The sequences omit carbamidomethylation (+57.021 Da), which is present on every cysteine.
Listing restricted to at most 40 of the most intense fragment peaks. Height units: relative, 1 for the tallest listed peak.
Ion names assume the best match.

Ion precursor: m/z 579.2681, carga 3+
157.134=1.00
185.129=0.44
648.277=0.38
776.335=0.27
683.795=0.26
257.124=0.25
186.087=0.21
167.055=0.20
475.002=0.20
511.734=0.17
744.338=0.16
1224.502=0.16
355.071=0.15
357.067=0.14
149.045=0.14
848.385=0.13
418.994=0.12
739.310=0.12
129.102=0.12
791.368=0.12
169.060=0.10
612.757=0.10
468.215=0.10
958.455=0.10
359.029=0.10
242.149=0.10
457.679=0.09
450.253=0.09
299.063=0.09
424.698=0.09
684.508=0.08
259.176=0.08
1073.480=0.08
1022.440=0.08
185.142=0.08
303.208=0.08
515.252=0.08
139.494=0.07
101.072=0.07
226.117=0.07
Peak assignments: [(303.21, "y2"), (450.25, "y3"), (791.37, "y6"), (848.39, "y7"), (424.70, "y7²⁺"), (468.22, "y8²⁺"), (1022.44, "y9"), (511.73, "y9²⁺"), (1224.50, "y11"), (612.76, "y11²⁺"), (648.28, "y12²⁺"), (683.80, "y13²⁺"), (776.34, "y15²⁺"), (185.13, "b2"), (242.15, "b3"), (958.46, "y9-CH4SO"), (1073.48, "y10-CH4SO"), (739.31, "y14-NH3²⁺"), (744.34, "y15-CH4SO²⁺"), (157.13, "a2"), (186.09, "internal GQ"), (257.12, "internal GQA"), (101.07, "immonium Q")]
Peptide matches:
1. ALGQAASDSSGPEDM[+15.9949]KR: 99%
PTMs: oxidation on M15 | Protein's organism: Mus musculus | Measured neutral mass: 1734.782 Da | Order not shown by the fragments: A1-L2, S7-D8, P12-D14, K16-R17

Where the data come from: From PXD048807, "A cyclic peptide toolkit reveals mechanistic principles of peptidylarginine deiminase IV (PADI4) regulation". Taxon: Mus musculus. The sample: strain: E14 mouse embryonic stem cells; material: cell lysate; genotype: stable expression of human PADI4; extract: cyclic peptide pull-down. Protease: trypsin. Instrument: Q Exactive; fragmentation: HCD.